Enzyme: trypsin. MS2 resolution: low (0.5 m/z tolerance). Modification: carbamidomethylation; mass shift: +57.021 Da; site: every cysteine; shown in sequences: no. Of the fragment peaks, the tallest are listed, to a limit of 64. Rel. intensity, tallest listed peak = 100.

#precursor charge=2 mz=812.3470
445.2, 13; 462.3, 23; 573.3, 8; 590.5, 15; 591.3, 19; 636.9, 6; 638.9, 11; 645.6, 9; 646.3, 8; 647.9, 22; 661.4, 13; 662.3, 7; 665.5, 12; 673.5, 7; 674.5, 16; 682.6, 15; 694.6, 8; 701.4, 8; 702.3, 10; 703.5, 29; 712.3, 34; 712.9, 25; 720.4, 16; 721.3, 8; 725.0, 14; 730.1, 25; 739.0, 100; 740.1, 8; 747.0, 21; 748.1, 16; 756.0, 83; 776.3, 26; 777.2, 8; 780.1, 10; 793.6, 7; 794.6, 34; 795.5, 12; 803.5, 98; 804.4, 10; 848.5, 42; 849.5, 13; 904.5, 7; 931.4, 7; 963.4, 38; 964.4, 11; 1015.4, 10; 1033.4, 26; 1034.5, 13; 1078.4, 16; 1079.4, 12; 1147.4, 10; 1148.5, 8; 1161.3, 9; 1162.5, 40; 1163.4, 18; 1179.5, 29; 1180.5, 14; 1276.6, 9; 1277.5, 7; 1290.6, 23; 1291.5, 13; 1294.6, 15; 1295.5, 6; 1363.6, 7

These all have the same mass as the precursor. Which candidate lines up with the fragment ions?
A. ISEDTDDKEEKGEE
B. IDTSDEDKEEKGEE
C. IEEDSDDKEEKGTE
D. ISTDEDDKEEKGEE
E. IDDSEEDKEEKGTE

Answer: A

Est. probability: 0.99
Fragment annotation: 445.2: b4 | 462.3: y4 | 573.3: y5-H2O | 590.5: y10^2 | 591.3: y5 | 647.9: y11^2 | 661.4: b6 | 662.3: b6+i | 674.5: b12^2 | 712.3: y12^2 | 720.4: y6 | 721.3: y6+i | 739.0: b13^2 | 756.0: y13^2 | 776.3: b7 | 777.2: b7+i | 803.5: p-H2O^2 | 848.5: y7 | 849.5: y7+i | 904.5: b8 | 963.4: y8 | 964.4: y8+i | 1015.4: b9-H2O | 1033.4: b9 | 1034.5: b9+i | 1078.4: y9 | 1079.4: y9+i | 1162.5: b10 | 1163.4: b10+i | 1179.5: y10 | 1180.5: y10+i | 1290.6: b11 | 1291.5: b11+i | 1294.6: y11 | 1295.5: y11+i